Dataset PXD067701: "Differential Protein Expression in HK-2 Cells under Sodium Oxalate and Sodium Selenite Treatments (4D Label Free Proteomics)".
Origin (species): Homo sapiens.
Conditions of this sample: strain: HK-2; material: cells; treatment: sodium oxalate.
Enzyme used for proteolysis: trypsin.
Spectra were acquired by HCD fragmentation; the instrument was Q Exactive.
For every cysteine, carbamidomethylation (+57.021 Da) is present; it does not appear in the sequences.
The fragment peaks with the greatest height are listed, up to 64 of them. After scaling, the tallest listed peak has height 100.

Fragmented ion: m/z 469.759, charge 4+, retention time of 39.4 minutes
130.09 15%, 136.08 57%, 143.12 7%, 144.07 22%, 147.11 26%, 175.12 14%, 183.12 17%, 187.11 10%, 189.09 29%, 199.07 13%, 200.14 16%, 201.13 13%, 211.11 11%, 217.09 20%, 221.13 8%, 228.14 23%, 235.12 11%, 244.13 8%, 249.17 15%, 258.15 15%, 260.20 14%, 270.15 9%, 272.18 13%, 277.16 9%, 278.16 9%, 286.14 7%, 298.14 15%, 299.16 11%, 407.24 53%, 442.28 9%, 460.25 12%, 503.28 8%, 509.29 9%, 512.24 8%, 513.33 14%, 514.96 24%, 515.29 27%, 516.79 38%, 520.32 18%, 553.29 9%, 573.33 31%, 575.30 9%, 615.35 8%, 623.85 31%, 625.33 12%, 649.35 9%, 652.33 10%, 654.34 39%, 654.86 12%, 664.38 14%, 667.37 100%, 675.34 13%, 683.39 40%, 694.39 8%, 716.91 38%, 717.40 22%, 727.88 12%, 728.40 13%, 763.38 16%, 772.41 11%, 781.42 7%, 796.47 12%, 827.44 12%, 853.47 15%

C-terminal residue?
The residue is arginine (R).

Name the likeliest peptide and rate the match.
1) DTVQVSTLLRPPHCPR (confidence 99%)

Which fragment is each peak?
{"y11^2": 667.37, "y8^2": 516.79, "y12^2": 716.91, "y9^2": 573.33, "y10^2": 623.85, "a2": 189.09, "b2": 217.09, "y6": 763.38, "b3-H2O": 298.14, "y1": 175.12, "b2-H2O": 199.07, "y2": 272.18, "y7^2": 460.25}

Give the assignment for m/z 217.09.
What appears at m/z 217.09 is b2, namely the first 2 residues (DT), charge 1+.

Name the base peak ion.
The ion at m/z 667.37 is y11^2, corresponding to the last 11 residues (STLLRPPHCPR), charge 2+.

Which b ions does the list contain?
b2.

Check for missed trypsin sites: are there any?
Zero.